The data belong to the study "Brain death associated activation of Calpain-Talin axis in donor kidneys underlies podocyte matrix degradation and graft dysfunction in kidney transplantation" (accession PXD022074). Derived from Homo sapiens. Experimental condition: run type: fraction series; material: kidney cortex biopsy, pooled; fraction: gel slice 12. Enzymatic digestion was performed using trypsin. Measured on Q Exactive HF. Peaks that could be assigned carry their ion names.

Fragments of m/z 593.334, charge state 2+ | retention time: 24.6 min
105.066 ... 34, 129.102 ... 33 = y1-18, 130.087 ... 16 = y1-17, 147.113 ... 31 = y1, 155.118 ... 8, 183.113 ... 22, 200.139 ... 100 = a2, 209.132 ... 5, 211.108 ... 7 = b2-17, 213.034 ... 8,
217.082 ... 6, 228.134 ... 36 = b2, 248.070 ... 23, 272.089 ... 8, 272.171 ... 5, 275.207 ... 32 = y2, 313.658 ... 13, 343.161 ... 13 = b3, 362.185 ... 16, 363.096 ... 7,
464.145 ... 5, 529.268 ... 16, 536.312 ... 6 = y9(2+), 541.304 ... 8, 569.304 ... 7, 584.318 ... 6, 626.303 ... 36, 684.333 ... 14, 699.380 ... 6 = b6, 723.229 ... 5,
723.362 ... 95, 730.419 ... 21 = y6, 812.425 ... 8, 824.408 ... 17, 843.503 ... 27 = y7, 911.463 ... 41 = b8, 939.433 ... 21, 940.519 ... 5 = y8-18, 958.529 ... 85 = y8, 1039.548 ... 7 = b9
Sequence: NLDISRPDKK
Confidence: high, 99%
Runners-up: none
Calculated monoisotopic mass: 1184.6513 Da | Matched intensity: 54% | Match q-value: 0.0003 | Order not fixed by the main ion series: S5-R6, P7-D8
Likely also present: SC[+57.0215]DTPPPC[+57.0215]PR [z=2] - 248.070 b2, 272.171 y2, 363.096 b3, 464.145 b4, 626.303 y5, 723.362 y6, 824.408 y7, 939.433 y8